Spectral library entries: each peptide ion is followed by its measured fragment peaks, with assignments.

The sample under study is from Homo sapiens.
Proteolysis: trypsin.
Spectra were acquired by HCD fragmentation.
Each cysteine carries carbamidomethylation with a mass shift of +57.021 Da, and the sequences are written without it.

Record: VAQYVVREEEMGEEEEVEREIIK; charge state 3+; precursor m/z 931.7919
1520.709,15.45 "b13"
1463.655,9.72
1459.705,12.22
1391.647,13.28 "b12"
1347.636,9.96 "y22²⁺"
1334.634,19.57 "b11"
1333.119,9.75
1324.141,61.60 "b22²⁺"
1312.137,24.57 "y21²⁺"
1310.141,19.32
1303.614,14.14 "y21-NH3²⁺"
1274.647,17.70
1273.665,13.18 "y10"
1267.595,83.93 "b21²⁺"
1253.599,22.84
1248.114,39.67 "y20²⁺"
1239.585,13.42 "y20-NH3²⁺"
1218.520,10.38
1211.055,49.19 "b20²⁺"
1203.600,38.40 "b10"
1197.555,16.30
1197.036,11.07
1167.061,17.97
1166.576,15.73 "y19²⁺"
1144.619,25.68 "y9"
1117.037,18.66 "y18²⁺"
1074.557,14.50 "b9"
1015.572,19.88 "y8"
933.438,72.58
927.105,22.55
925.791,21.51 "p-H2O³⁺"
898.769,15.99 "y22³⁺"
886.543,17.11 "y7"
875.422,45.75 "y21³⁺ isotope"
875.090,19.45 "y21³⁺"
796.388,17.31 "y13²⁺ isotope"
795.889,12.71 "y13²⁺"
787.474,21.74 "y6"
730.370,15.52 "y12²⁺"
658.425,16.98 "y5"
637.334,21.20 "y10²⁺"
602.303,13.77 "b10²⁺"
572.811,23.36 "y9²⁺"
561.304,10.83 "b5"
508.294,17.62 "y8²⁺"
462.234,17.77 "b4"
443.772,10.64 "y7²⁺"
434.240,13.11 "a4"
373.280,15.59 "y3"
329.716,9.88 "y5²⁺"
299.171,41.59 "b3"
270.144,12.73
260.197,64.33 "y2"
259.093,10.26 "int. EE"
200.103,15.53 "int. AQ"
187.071,12.48 "int. GE"
171.113,34.31 "b2"
147.113,100.00 "y1"
143.118,33.37 "a2"
130.086,59.06 "y1-NH3"
129.102,47.39 "y1-H2O"
104.053,12.37 "immonium M"
102.055,13.28 "immonium E"
101.071,40.69 "immonium Q"
ID confidence: 99%

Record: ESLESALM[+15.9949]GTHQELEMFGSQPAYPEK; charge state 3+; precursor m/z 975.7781
2701.963,5.56
1520.525,4.42
1299.593,9.48
1298.600,7.56 "y23²⁺"
1255.564,9.55
1254.586,8.73 "y11"
1234.060,9.66 "y22²⁺"
1194.077,4.03
1192.079,3.79
1191.051,4.17
1186.617,3.60
1155.024,3.69 "y20²⁺"
1123.540,23.07 "y10"
1109.031,8.96
1100.000,4.21
1099.513,9.00
1098.494,3.72 "y19²⁺"
1048.564,4.14
1025.455,3.59
977.474,30.15
972.986,5.71
971.435,4.30
967.488,4.40
919.452,15.55 "y8"
903.429,4.53
902.410,3.67 "y8-NH3"
836.376,10.08 "b15²⁺"
833.427,5.17
795.361,11.17
704.361,63.96 "y6"
599.264,4.84 "b6-H2O"
581.256,11.37
536.270,15.59 "y4"
528.227,5.04 "b5-H2O"
510.220,3.75
441.197,10.85 "b4-H2O"
373.208,100.00 "y3"
355.197,5.24 "y3-H2O"
332.160,4.72 "int. PAY"
330.165,4.66 "b3"
312.155,24.06 "b3-H2O"
284.161,4.50
283.145,4.07
276.156,8.87 "y2"
260.195,4.03
258.146,5.00 "y2-H2O"
243.134,12.88 "int. LE"
227.102,17.46 "int. PE"
217.082,13.96 "b2"
201.124,5.57 "int. SL"
199.108,9.65 "int. PE-CO"
199.071,13.78 "b2-H2O"
189.088,3.78 "a2"
171.077,5.62
169.097,5.19 "int. PA"
147.112,19.87 "y1"
136.076,18.24 "immonium Y"
130.086,10.99 "y1-NH3"
129.102,12.60 "y1-H2O"
126.055,3.77
120.081,16.49 "immonium F"
110.072,4.33 "immonium H"
102.055,11.54 "a1"
101.071,5.29 "immonium Q"
ID confidence: 98%